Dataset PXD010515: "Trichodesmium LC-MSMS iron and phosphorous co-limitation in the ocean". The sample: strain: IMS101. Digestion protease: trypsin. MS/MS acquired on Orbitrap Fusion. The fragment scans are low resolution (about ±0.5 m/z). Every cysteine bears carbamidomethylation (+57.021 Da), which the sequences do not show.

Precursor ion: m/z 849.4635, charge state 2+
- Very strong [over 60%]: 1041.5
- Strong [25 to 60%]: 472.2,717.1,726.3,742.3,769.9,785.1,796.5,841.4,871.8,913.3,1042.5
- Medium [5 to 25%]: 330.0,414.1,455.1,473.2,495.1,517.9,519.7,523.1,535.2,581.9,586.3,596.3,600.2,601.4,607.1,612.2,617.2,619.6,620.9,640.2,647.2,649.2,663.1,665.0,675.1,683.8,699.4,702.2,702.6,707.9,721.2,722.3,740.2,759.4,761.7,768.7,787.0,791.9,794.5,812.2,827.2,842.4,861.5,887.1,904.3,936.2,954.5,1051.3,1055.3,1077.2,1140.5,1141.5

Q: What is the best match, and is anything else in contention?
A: EVTNNVSIVAAQPTVR
Posterior probability: 99%

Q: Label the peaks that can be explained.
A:
m/z 330.0: b3
m/z 455.1: y4-NH3
m/z 472.2: y4
m/z 473.2: y4 iso1
m/z 600.2: y5
m/z 640.2: b6-NH3
m/z 726.3: b7-H2O or y14-H2O++
m/z 742.3: y7
m/z 785.1: y15++
m/z 841.4: y8
m/z 842.4: y8 iso1
m/z 954.5: y9
m/z 1041.5: y10
m/z 1042.5: y10 iso1
m/z 1140.5: y11
m/z 1141.5: y11 iso1

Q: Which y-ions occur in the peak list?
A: y4, y5, y7, y8, y9, y10, y11 and y15.

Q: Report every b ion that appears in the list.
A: b3.

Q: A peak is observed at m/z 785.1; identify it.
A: The ion at m/z 785.1 is y15++, corresponding to the last 15 residues (VTNNVSIVAAQPTVR), charge 2+.

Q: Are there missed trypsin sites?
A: The peptide contains none.